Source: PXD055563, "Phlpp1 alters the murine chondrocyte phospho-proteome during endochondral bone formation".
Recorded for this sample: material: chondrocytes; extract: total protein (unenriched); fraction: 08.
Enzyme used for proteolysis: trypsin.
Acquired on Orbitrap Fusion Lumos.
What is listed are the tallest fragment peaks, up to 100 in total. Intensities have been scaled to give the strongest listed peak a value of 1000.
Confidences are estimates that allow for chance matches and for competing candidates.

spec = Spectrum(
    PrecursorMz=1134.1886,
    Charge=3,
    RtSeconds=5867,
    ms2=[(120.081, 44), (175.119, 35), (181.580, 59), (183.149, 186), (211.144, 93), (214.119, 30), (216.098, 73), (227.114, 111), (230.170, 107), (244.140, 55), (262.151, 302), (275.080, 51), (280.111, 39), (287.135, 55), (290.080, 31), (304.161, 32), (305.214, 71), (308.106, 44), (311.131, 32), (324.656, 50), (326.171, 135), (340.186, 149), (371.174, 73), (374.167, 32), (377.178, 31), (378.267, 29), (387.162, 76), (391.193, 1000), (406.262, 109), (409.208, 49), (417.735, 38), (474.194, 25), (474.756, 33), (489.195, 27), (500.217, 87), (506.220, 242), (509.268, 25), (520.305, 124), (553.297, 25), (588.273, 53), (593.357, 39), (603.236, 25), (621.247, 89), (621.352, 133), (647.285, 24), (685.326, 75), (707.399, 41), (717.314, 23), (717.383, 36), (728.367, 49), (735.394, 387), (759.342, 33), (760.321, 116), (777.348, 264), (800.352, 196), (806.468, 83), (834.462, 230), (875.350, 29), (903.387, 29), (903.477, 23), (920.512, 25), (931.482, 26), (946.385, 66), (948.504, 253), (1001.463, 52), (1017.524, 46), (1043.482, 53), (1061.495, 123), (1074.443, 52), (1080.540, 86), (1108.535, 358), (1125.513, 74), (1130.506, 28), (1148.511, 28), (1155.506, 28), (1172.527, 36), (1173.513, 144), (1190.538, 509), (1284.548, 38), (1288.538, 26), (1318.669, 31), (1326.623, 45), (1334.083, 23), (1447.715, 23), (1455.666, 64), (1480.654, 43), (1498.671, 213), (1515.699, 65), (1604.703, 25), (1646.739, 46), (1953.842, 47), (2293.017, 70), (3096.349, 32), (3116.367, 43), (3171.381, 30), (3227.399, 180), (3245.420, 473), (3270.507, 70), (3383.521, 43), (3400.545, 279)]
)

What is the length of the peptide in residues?
The peptide has 26 residues.

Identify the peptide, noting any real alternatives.
[TMTpro]-TNTNVNC[Carbamidomethyl]PIEC[Carbamidomethyl]FMPLDVQADRDDSRE - confident, 99%

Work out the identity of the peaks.
mz,ion
120.081,imm. F
183.149,PI-28 internal
211.144,PI internal
214.119,NV internal
216.098,NT internal
244.140,SR internal
275.080,NC[Carbamidomethyl] internal
280.111,C[Carbamidomethyl]F-28 internal
287.135,y2-17
290.080,EC[Carbamidomethyl] internal
304.161,y2
305.214,whole tag
308.106,C[Carbamidomethyl]F internal
311.131,y5(2+)
326.171,PLD internal
340.186,PIE internal
371.174,C[Carbamidomethyl]PI internal
374.167,y3-17
378.267,a1
387.162,DRD internal
391.193,y3
406.262,b1
474.194,RDDS internal
489.195,y4-17
500.217,C[Carbamidomethyl]PIE internal
506.220,y4
520.305,b2
553.297,PLDVQ internal
593.357,a3
603.236,y5-18
621.247,y5
621.352,b3
647.285,PIEC[Carbamidomethyl]F internal
707.399,a4
717.383,b4-18
735.394,b4
759.342,y6-18
760.321,y6-17
777.348,y6
806.468,a5
834.462,b5
875.350,y7-17
920.512,a6
931.482,b6-17
946.385,y8-17
948.504,b6
1074.443,y9-17
1080.540,a7
1108.535,b7
1172.527,y10-18
1173.513,y10-17
1190.538,y10
1288.538,y11-17
1318.669,b9
1447.715,b10
1498.671,y13-17
1515.699,y13
1646.739,y14
1953.842,y16
2293.017,y19
3400.545,p

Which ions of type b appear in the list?
b1, b2, b3, b4, b5, b6, b7, b9 and b10.

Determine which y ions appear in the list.
y2, y3, y4, y5, y6, y10, y13, y14, y16 and y19.

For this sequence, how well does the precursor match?
Expected m/z 1134.1891; deviation -0.4 ppm.